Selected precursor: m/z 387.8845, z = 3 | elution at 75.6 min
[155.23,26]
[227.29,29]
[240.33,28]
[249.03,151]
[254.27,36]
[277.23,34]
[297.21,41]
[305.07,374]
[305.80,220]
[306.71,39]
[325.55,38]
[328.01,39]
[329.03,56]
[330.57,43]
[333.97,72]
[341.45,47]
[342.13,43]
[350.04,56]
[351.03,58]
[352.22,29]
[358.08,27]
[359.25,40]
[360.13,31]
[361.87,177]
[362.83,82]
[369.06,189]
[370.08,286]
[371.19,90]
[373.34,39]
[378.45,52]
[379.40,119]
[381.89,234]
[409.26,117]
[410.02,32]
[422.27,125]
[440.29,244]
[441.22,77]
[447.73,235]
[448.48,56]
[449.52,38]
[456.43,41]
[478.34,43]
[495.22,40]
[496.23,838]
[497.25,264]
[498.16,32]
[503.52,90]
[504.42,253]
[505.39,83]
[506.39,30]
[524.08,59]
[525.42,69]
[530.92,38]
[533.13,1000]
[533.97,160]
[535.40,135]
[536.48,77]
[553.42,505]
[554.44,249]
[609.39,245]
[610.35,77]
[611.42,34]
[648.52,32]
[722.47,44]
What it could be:
1) [Gln->pyro-Glu]-QQSLLLHPDK (high)
Formula: C52H84N14O16; Mass error: +10.9 ppm; Bonds covered: 4 of 9; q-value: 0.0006; Protein match: Large T antigen (L factor type I (LF1), Q04187); Protein positions: 36-45; Protein's organism: Mus musculus; Neutral mass: 1160.632 Da
Annotated peaks:
y5²⁺ 305.07
y3 359.25
y6²⁺ 361.87
parent-H2O³⁺ 381.89
b4-H2O 422.27
b4 440.29
b4 isotope 441.22
y4 496.23
y4 isotope 497.25
b5-H2O 535.40
b5 553.42
b5 isotope 554.44
y5 609.39
y5 isotope 610.35
y6 722.47

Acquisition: The analysed material came from Mus musculus. Sample details: material: heart; extract: phosphopeptide enrichment (Fe-IMAC); method: LTQ Orbitrap Velos, CID ion trap MS/MS. Digest: trypsin. Fragment ions were generated by CID. Fragment masses are of low resolution, good to about 0.5 m/z.